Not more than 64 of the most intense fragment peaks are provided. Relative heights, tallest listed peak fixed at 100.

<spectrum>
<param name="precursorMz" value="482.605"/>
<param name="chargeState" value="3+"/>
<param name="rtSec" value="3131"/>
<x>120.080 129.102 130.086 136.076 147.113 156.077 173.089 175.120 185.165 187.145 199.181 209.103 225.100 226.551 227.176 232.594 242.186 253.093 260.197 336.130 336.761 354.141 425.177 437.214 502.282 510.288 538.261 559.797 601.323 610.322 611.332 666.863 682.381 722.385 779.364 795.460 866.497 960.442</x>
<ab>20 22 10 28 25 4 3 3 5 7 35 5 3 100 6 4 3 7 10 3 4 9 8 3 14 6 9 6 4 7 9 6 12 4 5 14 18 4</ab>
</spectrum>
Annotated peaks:
147.11: y1
260.20: y2
510.29: y4
611.33: y5
682.38: y6
795.46: y7
866.50: y8
502.28: y9²⁺
559.80: y10²⁺
610.32: y11²⁺
666.86: y12²⁺
227.18: b2
129.10: y1-H2O
130.09: y1-NH3
242.19: y2-H2O
601.32: y11-H2O²⁺
199.18: a2
209.10: int(HA)
225.10: int(DH-CO)
253.09: int(DH)
336.13: int(TDH-H2O)
354.14: int(TDH)
425.18: int(TDHA)
437.21: int(DHAL)
136.08: imm Y
Match: LLTDHALATSYLK
ID confidence: very high
Other contenders: none
Mods: none
Calculated mass: 1444.7926 Da
From protein: Mannosyl-oligosaccharide glucosidase (FOMPIDRAFT_148297, S8EP12)
Position in protein: 513-525
Observed mass: 1444.793 Da

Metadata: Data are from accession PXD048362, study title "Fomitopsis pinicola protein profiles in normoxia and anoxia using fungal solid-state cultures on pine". Sample origin: Fomitopsis pinicola. Protease used: trypsin. Instrument of acquisition: Orbitrap Exploris 480.